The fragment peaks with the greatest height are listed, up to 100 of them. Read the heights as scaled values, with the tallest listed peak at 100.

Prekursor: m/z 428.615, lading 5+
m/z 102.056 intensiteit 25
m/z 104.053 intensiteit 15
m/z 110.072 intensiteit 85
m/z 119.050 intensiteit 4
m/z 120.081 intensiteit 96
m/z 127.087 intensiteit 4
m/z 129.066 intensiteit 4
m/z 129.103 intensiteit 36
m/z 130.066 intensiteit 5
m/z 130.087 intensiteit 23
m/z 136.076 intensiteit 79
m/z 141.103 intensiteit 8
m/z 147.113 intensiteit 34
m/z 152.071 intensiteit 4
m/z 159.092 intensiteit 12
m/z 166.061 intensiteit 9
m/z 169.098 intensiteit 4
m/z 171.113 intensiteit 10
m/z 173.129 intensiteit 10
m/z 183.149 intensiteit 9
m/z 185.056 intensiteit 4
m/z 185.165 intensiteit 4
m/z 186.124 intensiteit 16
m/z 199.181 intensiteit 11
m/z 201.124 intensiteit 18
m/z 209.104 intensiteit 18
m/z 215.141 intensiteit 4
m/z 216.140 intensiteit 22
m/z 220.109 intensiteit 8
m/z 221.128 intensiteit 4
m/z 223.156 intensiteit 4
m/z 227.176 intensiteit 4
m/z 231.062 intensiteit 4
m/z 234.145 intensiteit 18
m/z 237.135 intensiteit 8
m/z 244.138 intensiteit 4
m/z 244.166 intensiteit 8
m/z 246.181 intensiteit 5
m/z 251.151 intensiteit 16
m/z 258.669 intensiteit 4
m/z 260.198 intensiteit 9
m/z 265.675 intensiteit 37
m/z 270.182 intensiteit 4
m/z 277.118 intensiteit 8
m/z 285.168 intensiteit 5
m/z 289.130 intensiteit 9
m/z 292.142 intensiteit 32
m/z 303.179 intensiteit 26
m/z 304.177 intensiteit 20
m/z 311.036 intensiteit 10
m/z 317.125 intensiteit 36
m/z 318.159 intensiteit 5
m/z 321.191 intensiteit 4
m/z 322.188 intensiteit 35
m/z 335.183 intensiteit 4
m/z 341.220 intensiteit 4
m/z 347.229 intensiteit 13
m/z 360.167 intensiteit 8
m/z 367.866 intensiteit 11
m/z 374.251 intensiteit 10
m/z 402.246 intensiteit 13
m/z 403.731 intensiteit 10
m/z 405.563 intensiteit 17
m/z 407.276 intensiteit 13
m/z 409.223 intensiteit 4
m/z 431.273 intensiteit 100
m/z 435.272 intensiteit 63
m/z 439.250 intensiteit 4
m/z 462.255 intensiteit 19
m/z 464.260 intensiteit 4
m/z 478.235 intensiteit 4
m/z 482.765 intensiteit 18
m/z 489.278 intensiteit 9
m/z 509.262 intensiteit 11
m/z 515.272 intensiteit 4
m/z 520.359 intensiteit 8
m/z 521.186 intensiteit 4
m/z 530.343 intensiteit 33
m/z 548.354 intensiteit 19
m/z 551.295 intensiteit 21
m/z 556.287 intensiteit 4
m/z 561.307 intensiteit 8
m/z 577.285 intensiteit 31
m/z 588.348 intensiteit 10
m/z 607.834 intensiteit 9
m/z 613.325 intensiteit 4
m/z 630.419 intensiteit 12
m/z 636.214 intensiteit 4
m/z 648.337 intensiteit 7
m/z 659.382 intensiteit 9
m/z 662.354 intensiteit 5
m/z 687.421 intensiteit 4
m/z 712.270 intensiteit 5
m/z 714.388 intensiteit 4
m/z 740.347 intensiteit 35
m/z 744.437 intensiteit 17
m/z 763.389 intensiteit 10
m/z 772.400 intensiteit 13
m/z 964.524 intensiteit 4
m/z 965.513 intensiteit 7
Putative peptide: N[+0.9840]VHMNDNVLHSAFEVGARK
Match confidence: 0.60
Next best: NVHMN[+0.9840]DNVLHSAFEVGARK (0.25); NVHMNDN[+0.9840]VLHSAFEVGARK (0.10)
The fragments leave the site open.
Neutral mass: 2138.039 Da
Assignments (best match): [(102.056, "imm E"), (104.053, "imm M"), (110.072, "imm H"), (120.081, "imm F"), (129.103, "y1-H2O"), (130.087, "y1-NH3"), (147.113, "y1"), (216.140, "y4 2+"), (265.675, "y5 2+"), (285.168, "internal GAR"), (321.191, "y6-H2O 2+"), (367.866, "y10 3+"), (374.251, "y3"), (403.731, "y7 2+"), (405.563, "y11 3+"), (409.223, "internal LHSA"), (431.273, "y4"), (439.250, "y8 2+"), (464.260, "internal NVLH"), (482.765, "y9 2+"), (530.343, "y5"), (551.295, "y10 2+"), (607.834, "y11 2+"), (659.382, "y6"), (712.270, "b6"), (714.388, "y13 2+"), (763.389, "y14-NH3 2+"), (964.524, "y9")]

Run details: Sample: Homo sapiens. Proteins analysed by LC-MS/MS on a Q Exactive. Sample conditions: method: Q Exactive, LC-MS/MS. Peptides were generated by digestion with trypsin. Fragmentation type: HCD.